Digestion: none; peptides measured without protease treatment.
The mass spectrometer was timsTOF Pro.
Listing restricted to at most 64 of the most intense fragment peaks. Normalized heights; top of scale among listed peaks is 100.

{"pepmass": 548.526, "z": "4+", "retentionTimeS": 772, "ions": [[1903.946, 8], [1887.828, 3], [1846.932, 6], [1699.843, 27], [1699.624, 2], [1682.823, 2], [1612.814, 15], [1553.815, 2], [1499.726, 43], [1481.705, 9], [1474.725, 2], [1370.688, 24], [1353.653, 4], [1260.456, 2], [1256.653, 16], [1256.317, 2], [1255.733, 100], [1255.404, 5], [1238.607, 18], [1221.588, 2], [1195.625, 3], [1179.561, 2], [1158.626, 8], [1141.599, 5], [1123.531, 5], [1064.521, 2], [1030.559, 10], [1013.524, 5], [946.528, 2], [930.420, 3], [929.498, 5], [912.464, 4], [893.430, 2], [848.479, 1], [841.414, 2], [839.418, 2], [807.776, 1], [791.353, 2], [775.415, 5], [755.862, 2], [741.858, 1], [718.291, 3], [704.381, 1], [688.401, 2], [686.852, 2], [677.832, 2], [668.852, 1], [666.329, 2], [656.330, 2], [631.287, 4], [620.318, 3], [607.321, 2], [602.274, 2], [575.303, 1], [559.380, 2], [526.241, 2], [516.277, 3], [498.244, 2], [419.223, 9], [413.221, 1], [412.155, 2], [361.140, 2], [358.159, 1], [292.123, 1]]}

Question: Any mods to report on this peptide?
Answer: Modifications to report: none.

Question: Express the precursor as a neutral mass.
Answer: 2190.075 Da [(m/z − 1.00728) × 4].

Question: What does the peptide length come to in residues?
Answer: Number of residues: 19.

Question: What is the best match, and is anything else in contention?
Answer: LSSGFSLEDPQTHANRIYR [confident, 99%]

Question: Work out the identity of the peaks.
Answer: 929.498 [y7], 1030.559 [y8 +T], 1158.626 [y9 +Q], 419.223 [y10³⁺ +P], 1370.688 [y11 +D], 1499.726 [y12 +E], 1612.814 [y13 +L], 1699.843 [y14 +S], 1846.932 [y15 +F], 1903.946 [y16 +G], 704.381 [y5-NH3], 775.415 [y6-NH3], 912.464 [y7-NH3], 1013.524 [y8-NH3], 1141.599 [y9-NH3], 1353.653 [y11-NH3], 1481.705 [y12-H2O], 741.858 [y12-NH3²⁺], 1682.823 [y14-NH3], 841.414 [y14-H2O²⁺], 358.159 [int. LED]

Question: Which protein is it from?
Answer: Heat shock protein HSP 90-alpha (Hsp90aa1, P07901), residues 673 to 691.